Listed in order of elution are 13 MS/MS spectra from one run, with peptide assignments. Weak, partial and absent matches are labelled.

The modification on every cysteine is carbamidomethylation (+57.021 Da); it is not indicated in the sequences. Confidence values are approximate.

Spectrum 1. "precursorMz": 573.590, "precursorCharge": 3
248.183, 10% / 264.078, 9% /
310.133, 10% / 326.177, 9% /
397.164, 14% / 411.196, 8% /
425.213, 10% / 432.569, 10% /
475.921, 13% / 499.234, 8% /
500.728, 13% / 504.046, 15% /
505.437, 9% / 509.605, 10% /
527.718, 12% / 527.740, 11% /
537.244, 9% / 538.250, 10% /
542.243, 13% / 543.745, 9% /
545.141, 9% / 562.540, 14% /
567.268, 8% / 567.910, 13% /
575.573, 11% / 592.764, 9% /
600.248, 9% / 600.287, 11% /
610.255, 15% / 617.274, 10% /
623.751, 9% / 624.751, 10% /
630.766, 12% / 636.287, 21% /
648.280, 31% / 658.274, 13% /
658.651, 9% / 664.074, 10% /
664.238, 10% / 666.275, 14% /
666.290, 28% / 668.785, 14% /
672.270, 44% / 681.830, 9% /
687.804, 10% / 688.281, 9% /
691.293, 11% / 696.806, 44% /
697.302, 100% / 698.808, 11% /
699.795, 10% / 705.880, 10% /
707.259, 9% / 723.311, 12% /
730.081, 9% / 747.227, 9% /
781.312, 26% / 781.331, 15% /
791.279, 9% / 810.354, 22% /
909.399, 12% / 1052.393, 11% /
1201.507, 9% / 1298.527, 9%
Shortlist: {"(-18.01)-ESKPPDSSKDECMVK": "70%"}
Neutral mass: 1717.748 Da
Assignments:
b3-NH3 310.133
b8-NH3++ 397.164
y4 537.244
y9++ 542.243
p-NH3+++ 567.910
b6 636.287
y11++ 648.280
y5 666.290
y12-H2O++ 687.804
y12-NH3++ 688.281
y12++ 696.806
y6 781.331
b8 810.354
y7 909.399

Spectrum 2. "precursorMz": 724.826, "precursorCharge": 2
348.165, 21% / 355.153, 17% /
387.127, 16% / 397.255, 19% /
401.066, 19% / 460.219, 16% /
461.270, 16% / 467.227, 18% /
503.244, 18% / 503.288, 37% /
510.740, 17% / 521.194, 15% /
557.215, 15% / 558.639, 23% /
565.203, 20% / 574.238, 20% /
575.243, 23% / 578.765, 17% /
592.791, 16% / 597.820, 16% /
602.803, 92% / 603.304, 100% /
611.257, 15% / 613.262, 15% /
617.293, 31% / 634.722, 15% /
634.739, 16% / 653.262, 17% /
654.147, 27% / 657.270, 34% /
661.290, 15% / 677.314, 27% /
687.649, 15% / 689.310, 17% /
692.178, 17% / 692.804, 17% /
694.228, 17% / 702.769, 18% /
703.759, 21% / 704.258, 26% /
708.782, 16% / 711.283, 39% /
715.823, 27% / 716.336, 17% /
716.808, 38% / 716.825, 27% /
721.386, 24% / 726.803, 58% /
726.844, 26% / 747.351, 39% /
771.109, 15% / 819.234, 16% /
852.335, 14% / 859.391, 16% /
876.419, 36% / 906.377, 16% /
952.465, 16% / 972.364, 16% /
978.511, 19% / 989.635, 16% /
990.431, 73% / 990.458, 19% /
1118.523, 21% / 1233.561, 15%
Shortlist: {"SQDKDQEDLQSR": "85%"}
Chemical formula: C56H93N19O26; Neutral mass: 1447.637 Da; Termini: one end was not made by the enzyme; Residues whose order the peaks leave open: S1-Q2, E7-D8, L9-R12
Assignments:
y4 503.288
b5-NH3 557.215
b5 574.238
y10++ 617.293
p-H2O++ 715.823
y6 747.351
y8 990.458
y9 1118.523
y10 1233.561

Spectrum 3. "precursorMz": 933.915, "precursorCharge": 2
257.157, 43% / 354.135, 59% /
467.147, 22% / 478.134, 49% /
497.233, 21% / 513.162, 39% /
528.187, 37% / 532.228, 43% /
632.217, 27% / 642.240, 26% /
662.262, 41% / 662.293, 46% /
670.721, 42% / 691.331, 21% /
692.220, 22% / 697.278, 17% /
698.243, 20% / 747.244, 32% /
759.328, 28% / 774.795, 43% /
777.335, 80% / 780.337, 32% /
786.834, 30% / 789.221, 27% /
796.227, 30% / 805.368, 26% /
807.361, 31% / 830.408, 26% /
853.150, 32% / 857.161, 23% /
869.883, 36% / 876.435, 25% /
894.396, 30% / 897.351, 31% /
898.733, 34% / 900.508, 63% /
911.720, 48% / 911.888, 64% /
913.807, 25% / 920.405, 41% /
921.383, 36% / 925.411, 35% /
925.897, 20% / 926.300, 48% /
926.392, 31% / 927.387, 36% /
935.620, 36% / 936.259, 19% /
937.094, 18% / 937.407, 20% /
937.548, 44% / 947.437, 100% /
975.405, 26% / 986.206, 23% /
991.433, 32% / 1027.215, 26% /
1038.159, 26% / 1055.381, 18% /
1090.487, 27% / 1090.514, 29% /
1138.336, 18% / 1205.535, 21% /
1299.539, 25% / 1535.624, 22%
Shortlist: {"KQEEFDVAN(+0.98)NGSSQANK": "55%", "KQEEFDVANN(+0.98)GSSQANK": "45%"}
Neutral mass: 1865.815 Da
Assignments (top candidate):
b2 257.157
b4-H2O 497.233
y7 691.331
b6-H2O 759.328
b6 777.335
y8 805.368
y16++ 869.883
y9 920.405
p-NH3++ 925.411
b8 947.437
y10 991.433
y11 1090.514
y12 1205.535
b14 1535.624

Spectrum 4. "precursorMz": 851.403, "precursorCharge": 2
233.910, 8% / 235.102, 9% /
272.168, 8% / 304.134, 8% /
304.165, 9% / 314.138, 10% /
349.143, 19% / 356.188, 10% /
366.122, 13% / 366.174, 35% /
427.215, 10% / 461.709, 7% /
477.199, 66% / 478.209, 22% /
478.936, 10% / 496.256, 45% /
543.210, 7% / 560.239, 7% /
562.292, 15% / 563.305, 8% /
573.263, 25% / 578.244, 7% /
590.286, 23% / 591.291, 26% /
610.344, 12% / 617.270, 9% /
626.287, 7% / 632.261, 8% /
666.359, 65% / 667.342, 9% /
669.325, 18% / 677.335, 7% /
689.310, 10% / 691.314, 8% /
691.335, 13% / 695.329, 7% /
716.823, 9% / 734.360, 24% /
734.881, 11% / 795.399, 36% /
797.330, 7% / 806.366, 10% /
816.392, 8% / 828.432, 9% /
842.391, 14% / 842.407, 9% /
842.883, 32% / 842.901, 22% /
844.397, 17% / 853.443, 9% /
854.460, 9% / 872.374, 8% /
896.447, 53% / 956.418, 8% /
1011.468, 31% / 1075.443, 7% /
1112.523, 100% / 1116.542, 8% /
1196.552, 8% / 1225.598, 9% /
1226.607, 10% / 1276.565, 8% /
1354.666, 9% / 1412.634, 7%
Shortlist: {"AYNQITDTEGISHPR": "99%"}
Chemical formula: C72H112N22O26; Neutral mass: 1700.791 Da; Termini: one end was not made by the enzyme; Residues whose order the peaks leave open: A1-Y2, G10-I11, S12-H13, P14-R15
Assignments:
b2 235.102
y2 272.168
b3 349.143
NQI internal 356.188
b4 477.199
y4 496.256
a5 562.292
b5-NH3 573.263
b5 590.286
y6 666.359
y12++ 677.335
b6 691.335
y13++ 734.360
y7 795.399
b7 806.366
p-H2O++ 842.407
p-NH3++ 842.901
y8 896.447
y9 1011.468
b10-H2O 1075.443
y10 1112.523
y11 1225.598
y11 13C 1226.607
b12-NH3 1276.565
b13-H2O 1412.634

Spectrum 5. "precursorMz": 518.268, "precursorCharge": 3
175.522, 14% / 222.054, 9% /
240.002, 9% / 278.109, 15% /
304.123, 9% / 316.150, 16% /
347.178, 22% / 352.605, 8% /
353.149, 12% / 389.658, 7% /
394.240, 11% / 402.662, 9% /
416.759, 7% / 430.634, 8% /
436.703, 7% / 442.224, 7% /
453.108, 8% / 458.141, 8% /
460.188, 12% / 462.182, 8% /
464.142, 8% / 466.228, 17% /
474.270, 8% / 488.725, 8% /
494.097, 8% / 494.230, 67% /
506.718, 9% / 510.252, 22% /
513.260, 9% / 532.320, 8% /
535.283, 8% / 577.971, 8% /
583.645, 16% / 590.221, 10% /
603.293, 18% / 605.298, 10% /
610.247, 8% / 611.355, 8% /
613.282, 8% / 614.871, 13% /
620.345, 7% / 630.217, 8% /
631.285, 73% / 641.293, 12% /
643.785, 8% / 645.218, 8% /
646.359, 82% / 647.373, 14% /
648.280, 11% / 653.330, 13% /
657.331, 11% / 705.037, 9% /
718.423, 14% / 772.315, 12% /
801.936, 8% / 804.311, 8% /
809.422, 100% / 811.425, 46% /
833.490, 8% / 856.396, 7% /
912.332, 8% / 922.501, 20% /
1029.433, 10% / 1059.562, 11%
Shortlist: {"HLNEHLYNMIIR": "90%"}
Chemical formula: C69H109N21O18S; Neutral mass: 1551.782 Da; Termini: one end was not made by the enzyme; Residues whose order the peaks leave open: H1-E4, M9-R12
Assignments:
YN internal 278.109
b5++ 316.150
b3-H2O 347.178
b4 494.230
y4 532.320
a5 603.293
b5-H2O 613.282
b5 631.285
y5 646.359
y6 809.422
y7 922.501
y8 1059.562

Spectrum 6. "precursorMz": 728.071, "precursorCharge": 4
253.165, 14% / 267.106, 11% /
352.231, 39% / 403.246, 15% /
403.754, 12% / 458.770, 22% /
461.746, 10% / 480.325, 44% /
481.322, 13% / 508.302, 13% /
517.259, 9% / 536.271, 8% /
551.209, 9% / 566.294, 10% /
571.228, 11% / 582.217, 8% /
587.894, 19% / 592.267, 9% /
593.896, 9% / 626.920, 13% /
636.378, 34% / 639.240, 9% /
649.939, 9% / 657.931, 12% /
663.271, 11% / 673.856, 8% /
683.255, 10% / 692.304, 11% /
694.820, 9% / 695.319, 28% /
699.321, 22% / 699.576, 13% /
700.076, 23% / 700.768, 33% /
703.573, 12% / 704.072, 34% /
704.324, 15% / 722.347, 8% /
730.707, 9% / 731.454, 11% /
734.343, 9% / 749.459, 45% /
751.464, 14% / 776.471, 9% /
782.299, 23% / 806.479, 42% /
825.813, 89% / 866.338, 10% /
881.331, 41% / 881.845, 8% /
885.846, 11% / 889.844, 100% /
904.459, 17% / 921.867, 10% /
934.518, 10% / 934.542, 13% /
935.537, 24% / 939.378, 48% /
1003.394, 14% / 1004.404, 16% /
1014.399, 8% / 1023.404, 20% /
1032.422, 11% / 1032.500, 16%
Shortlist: {"IRPIS(+79.97)SIGQVQSYMEHHCNNSTDR": "55%", "IRPISS(+79.97)IGQVQSYMEHHCNNSTDR": "40%"}
Neutral mass: 2908.255 Da
Assignments (top candidate):
b2-NH3 253.165
EH internal 267.106
b4 480.325
b10++ 566.294
y5 592.267
b6-H3PO4 636.378
y11++ 700.768
p-H3PO4++++ 703.573
b7-H3PO4 749.459
y12++ 782.299
b8-H3PO4 806.479
y13++ 825.813
y7 866.338
y14-NH3++ 881.331
y14++ 889.844
b8 904.459
b9-H3PO4 934.542
y15++ 939.378
y8 1003.394
y8 13C 1004.404
y17-NH3++ 1023.404

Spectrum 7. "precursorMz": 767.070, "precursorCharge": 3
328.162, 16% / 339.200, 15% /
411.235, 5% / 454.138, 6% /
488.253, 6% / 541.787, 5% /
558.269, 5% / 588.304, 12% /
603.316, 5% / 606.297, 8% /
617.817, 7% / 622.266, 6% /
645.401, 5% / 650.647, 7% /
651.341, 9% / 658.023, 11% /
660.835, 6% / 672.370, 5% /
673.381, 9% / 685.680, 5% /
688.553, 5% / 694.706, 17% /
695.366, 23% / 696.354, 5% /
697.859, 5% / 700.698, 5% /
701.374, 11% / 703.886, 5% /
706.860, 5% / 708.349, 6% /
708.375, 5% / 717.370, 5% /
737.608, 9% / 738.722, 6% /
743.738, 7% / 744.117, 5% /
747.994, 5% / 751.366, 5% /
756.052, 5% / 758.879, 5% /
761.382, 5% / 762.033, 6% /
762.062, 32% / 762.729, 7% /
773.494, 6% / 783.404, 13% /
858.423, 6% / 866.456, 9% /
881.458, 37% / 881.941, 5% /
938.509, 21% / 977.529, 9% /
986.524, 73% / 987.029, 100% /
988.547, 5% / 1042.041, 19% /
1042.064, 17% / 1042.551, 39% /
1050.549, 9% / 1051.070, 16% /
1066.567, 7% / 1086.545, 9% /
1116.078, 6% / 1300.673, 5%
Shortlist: {"AQQPLPVHQPHSLVSEGFTVK": "90%"}
Chemical formula: C104H163N29O30; Neutral mass: 2298.188 Da; Termini: one end was not made by the enzyme; Residues whose order the peaks leave open: A1-Q2, P4-L5, P6-V7, H8-Q9, P10-H11, V14-K21
Assignments:
b3 328.162
QPL internal 339.200
y18+++ 658.023
b12++ 660.835
PVHQPH internal 696.354
b13-H2O++ 708.375
b13++ 717.370
p-NH3+++ 761.382
y14++ 783.404
y8 866.456
y16++ 881.458
y18-H2O++ 977.529
y18++ 986.524
y18++ 13C 987.029
y19-NH3++ 1042.041
y19-NH3++ 13C 1042.551
y19++ 1050.549
y10 1066.567
y12 1300.673

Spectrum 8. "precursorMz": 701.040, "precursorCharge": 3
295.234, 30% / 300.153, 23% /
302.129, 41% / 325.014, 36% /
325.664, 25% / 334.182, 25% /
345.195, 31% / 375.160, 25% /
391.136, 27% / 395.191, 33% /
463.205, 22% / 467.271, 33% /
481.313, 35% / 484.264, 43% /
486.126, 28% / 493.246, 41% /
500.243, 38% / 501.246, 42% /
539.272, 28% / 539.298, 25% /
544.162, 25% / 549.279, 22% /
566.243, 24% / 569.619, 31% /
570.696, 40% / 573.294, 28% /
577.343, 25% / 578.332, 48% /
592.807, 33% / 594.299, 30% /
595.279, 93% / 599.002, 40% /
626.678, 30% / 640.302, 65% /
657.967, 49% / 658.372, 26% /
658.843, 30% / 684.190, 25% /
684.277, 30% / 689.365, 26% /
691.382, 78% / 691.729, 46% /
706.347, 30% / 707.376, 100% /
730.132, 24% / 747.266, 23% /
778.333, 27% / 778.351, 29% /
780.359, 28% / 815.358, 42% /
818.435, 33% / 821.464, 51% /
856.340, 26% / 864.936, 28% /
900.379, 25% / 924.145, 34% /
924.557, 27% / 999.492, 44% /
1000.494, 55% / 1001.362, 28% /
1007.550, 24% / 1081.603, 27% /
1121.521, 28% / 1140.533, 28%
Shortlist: {"LINQHTLLFGGDTNPVHPK": "45%"}
Neutral mass: 2100.098 Da
Assignments:
b6-H2O++ 345.195
b8++ 467.271
y5 577.343
b6-H2O 689.365
y6 691.382
b6 707.376

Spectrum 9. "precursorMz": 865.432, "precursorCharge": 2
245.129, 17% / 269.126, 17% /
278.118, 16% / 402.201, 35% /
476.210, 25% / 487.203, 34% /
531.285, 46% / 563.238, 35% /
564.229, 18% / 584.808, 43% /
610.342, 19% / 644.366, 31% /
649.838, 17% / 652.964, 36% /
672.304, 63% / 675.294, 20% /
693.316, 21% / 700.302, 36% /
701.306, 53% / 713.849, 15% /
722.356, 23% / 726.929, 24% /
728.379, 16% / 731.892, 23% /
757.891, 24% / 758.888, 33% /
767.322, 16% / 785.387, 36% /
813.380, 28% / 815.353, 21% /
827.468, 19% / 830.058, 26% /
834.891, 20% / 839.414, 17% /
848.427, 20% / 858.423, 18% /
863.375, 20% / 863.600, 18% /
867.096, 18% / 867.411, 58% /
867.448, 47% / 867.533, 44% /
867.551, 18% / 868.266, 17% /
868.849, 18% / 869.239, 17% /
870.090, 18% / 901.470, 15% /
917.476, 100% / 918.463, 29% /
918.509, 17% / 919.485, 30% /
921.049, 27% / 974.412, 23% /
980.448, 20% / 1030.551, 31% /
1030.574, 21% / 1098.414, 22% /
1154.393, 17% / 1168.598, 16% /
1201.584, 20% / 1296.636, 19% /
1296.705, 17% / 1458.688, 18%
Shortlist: {"SQAFEHLCLLQEVR": "65%"}
Neutral mass: 1728.849 Da
Assignments:
b3-H2O 269.126
QAFE internal 476.210
b8++ 487.203
y4 531.285
b5 563.238
y5 644.366
a6 672.304
b6 700.302
y11-NH3++ 713.849
y11++ 722.356
y12++ 757.891
a7 785.387
b7 813.380
y7 917.476
y8 1030.574
y10 1296.636

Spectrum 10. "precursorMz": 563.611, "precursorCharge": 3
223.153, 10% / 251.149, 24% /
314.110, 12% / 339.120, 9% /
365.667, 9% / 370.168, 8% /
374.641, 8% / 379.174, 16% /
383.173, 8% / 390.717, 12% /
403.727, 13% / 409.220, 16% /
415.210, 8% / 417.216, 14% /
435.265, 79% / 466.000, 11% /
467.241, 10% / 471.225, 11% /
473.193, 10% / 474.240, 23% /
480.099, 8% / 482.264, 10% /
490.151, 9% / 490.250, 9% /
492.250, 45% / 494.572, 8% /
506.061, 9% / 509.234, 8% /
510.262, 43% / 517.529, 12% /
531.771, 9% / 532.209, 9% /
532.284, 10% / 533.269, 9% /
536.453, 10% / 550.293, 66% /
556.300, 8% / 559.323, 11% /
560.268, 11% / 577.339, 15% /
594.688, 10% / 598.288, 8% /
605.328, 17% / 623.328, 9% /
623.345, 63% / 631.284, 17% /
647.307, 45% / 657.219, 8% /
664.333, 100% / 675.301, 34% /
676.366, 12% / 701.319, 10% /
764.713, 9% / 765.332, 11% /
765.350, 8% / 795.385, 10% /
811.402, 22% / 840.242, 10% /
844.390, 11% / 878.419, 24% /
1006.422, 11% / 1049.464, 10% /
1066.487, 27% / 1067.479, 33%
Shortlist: {"LHGTTLAS(-18.01)DFNDFIR": "50%", "LHGTTLASD(-18.01)FNDFIR": "35%"}
Neutral mass: 1687.811 Da
Assignments (top candidate):
a2 223.153
b2 251.149
b4 409.220
y3 435.265
a5 482.264
b5-H2O 492.250
b5 510.262
y4-H2O 532.284
y4-NH3 533.269
y4 550.293
b6-H2O 605.328
b6 623.345
y5-NH3 647.307
y5 664.333
b7-H2O 676.366
b13++ 701.319
y6 811.402
b9 878.419
y9-NH3 1049.464
y9 1066.487

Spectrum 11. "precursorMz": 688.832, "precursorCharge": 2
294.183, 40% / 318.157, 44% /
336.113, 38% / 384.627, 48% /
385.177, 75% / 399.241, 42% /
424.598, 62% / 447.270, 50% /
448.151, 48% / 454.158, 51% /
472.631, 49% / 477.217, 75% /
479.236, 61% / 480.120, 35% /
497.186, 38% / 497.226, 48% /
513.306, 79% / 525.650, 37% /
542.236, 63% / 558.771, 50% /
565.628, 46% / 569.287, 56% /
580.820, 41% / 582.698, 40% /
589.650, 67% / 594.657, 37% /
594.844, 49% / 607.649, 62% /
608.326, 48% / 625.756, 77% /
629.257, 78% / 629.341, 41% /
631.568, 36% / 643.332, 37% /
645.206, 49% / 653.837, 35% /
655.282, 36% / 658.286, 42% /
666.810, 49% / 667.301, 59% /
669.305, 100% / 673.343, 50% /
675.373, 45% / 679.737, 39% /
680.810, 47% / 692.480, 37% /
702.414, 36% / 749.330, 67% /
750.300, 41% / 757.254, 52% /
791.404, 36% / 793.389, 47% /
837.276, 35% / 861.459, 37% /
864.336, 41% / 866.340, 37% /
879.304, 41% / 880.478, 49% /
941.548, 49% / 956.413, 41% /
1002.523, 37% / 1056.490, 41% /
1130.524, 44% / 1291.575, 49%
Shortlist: {"YDGIHYDPLQR": "30%"}
Neutral mass: 1375.649 Da
Assignments:
b3 336.113
y4 513.306
y6 791.404
b7 864.336

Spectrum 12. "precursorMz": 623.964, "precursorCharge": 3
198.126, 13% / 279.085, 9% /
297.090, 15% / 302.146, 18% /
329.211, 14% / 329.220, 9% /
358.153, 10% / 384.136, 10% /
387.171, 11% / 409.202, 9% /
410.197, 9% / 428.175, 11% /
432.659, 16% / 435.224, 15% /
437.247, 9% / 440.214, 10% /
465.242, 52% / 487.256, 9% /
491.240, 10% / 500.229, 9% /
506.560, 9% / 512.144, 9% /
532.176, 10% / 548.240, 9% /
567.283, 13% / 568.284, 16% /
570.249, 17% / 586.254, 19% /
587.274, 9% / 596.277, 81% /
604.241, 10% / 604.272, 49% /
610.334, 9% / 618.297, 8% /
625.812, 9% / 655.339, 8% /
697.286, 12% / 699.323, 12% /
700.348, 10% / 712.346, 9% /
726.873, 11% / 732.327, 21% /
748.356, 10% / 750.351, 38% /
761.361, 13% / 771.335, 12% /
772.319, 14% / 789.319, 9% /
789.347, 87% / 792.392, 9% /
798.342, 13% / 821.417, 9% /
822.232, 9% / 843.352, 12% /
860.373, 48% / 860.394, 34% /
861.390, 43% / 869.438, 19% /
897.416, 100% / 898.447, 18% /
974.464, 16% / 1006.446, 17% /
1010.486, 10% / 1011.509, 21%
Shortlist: {"DVLHMPGFLAGQCDLS(-18.01)K": "55%", "DVLHMPGFLAGQCD(-18.01)LSK": "30%"}
Neutral mass: 1868.870 Da
Assignments (top candidate):
y2-H2O 198.126
PGF internal 302.146
y3 329.220
y6-NH3++ 358.153
a4 437.247
b8-H2O++ 440.214
b4 465.242
a5 568.284
y5-H2O 586.254
b5 596.277
y5 604.272
p-NH3+++ 618.297
y6 732.327
b7 750.351
b14++ 771.335
y7-NH3 772.319
y7 789.347
y8-NH3 843.352
y8 860.394
b8 897.416
b9 1010.486

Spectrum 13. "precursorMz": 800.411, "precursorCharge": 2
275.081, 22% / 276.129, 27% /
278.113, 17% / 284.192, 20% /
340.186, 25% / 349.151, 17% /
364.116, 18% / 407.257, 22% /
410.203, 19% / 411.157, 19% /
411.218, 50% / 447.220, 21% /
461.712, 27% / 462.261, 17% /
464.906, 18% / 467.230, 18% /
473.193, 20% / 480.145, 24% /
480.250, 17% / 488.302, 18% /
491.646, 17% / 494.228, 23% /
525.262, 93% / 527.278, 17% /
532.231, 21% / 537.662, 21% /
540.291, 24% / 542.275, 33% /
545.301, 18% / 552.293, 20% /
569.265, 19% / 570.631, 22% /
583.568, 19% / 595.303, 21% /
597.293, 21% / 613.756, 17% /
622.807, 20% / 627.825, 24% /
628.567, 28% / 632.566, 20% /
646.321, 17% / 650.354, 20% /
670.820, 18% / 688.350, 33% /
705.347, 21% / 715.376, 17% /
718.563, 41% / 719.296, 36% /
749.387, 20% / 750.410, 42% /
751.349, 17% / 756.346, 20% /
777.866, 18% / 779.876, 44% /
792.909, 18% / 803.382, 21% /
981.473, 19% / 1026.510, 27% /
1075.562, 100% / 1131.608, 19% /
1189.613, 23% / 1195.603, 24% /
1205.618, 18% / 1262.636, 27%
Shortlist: {"PLEANPEVTNQFLK": "70%"}
Neutral mass: 1598.807 Da
Assignments:
b3 340.186
y3 407.257
b4 411.218
b5 525.262
y10++ 595.303
y6 750.410
b7 751.349
y9 1075.562
y10 1189.613

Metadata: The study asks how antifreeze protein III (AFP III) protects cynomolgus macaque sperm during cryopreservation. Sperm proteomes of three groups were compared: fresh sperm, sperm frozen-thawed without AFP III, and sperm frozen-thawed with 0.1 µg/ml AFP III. Experimental condition: organism: Macaca fascicularis; material: sperm. enzyme=trypsin. Spectrometer: timsTOF Pro.